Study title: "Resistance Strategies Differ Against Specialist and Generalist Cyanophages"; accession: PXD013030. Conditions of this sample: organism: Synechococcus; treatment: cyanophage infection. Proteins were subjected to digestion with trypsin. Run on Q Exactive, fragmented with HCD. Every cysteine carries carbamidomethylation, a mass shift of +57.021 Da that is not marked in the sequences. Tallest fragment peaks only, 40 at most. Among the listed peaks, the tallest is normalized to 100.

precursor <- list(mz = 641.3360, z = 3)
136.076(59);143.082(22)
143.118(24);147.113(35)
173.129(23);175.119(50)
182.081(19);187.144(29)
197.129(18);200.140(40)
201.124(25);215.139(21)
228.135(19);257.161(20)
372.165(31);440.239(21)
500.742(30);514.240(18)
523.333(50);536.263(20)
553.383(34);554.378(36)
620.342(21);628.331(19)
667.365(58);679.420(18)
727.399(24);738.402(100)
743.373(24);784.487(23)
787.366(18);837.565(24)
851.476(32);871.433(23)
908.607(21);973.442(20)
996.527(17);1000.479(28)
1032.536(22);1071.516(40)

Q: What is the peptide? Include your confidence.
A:
* KPLM(+15.99)DAAQEAIANLQHR	99%

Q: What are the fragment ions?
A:
  175.119 y1 +R
  440.239 y3 +QH
  667.365 y5 +NL
  738.402 y6 +A
  743.373 b7
  871.433 b8 +Q
  1000.479 b9 +E
  500.742 b9²⁺
  1071.516 b10 +A
  536.263 b10²⁺

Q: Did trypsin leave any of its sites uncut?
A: None were missed.